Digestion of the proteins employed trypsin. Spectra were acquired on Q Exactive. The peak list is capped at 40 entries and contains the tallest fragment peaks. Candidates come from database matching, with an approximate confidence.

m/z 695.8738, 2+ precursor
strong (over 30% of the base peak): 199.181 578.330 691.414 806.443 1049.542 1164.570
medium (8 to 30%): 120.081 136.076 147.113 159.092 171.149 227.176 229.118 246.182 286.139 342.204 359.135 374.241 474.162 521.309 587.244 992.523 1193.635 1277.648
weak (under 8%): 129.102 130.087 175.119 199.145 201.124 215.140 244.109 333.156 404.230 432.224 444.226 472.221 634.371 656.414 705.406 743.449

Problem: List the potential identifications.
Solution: ILDGWDIGFGAVK [firm]

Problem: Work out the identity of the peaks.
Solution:
  147.113 y1
  246.182 y2
  374.241 y4
  521.309 y5
  578.330 y6
  691.414 y7
  806.443 y8
  992.523 y9
  1049.542 y10
  1164.570 y11
  1277.648 y12
  227.176 b2
  342.204 b3
  129.102 y1-H2O
  130.087 y1-NH3
  199.181 a2
  201.124 internal-LD-CO
  229.118 internal-LD
  244.109 internal-GW
  286.139 internal-LDG
  333.156 internal-GFGA
  359.135 internal-DGW
  472.221 internal-LDGW
  474.162 internal-DGWD
  120.081 imm. F
  159.092 imm. W

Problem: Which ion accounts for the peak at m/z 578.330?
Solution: Peak at m/z 578.330, assigned y6: the last 6 residues (GFGAVK), charge 1+.

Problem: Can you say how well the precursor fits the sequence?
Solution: The m/z should be 695.8719 in theory, so the error is +2.7 ppm.